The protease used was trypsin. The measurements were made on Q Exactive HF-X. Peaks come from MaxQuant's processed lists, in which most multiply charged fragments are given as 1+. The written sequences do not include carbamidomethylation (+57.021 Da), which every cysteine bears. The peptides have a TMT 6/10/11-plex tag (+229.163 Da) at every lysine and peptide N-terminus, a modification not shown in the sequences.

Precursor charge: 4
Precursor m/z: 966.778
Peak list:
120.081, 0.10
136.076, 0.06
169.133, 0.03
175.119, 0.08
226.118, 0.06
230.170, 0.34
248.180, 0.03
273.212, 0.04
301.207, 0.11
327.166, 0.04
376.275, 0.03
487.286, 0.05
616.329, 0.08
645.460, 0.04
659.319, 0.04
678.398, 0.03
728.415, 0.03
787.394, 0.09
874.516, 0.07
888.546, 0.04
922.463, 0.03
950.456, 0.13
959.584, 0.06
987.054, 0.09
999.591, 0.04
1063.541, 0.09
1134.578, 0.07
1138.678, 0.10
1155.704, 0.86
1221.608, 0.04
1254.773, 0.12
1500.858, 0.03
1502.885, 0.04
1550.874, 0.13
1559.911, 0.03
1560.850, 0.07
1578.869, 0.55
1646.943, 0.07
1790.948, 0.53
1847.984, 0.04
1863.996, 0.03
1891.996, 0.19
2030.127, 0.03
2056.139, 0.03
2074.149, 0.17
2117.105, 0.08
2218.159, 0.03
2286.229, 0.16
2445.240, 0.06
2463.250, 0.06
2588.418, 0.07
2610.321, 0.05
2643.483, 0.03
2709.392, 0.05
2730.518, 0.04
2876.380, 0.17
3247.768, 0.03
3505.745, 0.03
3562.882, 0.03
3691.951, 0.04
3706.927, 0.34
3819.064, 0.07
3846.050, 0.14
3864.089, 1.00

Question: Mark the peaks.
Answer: 120.081 = F immonium, 136.076 = Y immonium, 175.119 = y1, 226.118 = internal PQ, 230.170 = intact tag, 273.212 = a1, 301.207 = b1, 327.166 = internal TPQ, 487.286 = b2, 616.329 = b3, 645.460 = y3, 787.394 = b5, 888.546 = y5, 922.463 = a6, 950.456 = b6, 959.584 = y6, 987.054 = y16²⁺, 1063.541 = b7, 1134.578 = b8, 1138.678 = y8-NH3, 1155.704 = y8, 1221.608 = b9, 1254.773 = y9, 1502.885 = y11, 1550.874 = a10, 1559.911 = y12, 1560.850 = b10-H2O, 1578.869 = b10, 1646.943 = y13, 1790.948 = b12, 1863.996 = a13, 1891.996 = b13, 2056.139 = y17-H2O, 2074.149 = y17, 2117.105 = b15, 2218.159 = b16, 2286.229 = y19, 2445.240 = b19-H2O, 2463.250 = b19, 2610.321 = b20, 2643.483 = y20, 2709.392 = b21, 2730.518 = y21, 3864.089 = precursor

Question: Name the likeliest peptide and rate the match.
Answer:
* AWEGNYLASKPDTPQTSGTFVPVANELKR, confident

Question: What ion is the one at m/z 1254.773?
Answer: The peak at m/z 1254.773 is the ion y9, which here means the last 9 residues (VPVANELKR), charge 1+.

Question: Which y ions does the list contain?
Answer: y1, y3, y5, y6, y8, y9, y11, y12, y13, y16, y17, y19, y20 and y21.

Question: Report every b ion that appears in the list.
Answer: b1, b2, b3, b5, b6, b7, b8, b9, b10, b12, b13, b15, b16, b19, b20 and b21.

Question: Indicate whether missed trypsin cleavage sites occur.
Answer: Missed cleavages: 1; C-terminal to K28.